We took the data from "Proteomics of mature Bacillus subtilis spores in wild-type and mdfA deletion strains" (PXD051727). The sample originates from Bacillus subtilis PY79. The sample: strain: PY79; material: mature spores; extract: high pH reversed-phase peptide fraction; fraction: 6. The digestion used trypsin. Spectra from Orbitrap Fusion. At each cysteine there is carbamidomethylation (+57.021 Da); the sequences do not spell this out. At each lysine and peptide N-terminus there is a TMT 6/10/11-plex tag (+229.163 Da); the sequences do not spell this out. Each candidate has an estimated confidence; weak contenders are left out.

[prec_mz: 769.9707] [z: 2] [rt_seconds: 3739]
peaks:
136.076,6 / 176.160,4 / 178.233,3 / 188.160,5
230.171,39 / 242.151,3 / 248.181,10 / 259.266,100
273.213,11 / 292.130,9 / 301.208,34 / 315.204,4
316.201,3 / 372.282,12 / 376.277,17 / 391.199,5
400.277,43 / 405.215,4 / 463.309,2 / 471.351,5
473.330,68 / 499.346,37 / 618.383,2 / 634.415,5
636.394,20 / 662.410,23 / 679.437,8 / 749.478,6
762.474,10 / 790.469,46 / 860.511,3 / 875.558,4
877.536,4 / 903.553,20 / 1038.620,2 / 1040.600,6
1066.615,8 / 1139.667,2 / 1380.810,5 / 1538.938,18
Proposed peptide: AVVYQIYPK, 99%
Calculated monoisotopic mass: 1537.9274 Da
Share of listed intensity explained: 77%
Cleavages seen: 8 of 8
Protein: Trehalose-6-phosphate hydrolase (treA, P39795)
Organism: Bacillus subtilis
Ions assigned: 376.277 y1, 473.330 y2, 636.394 y3, 749.478 y4, 877.536 y5, 1040.600 y6, 1139.667 y7, 301.208 b1, 400.277 b2, 499.346 b3, 662.410 b4, 790.469 b5, 903.553 b6, 1066.615 b7, 618.383 y3-18, 860.511 y5-17, 273.213 a1, 372.282 a2, 471.351 a3, 634.415 a4, 762.474 a5, 875.558 a6, 1038.620 a7, 1538.938 prec, 242.151 internal QI, 292.130 internal YQ, 391.199 internal VYQ, 405.215 internal YQI, 136.076 imm. Y, 230.171 tag ion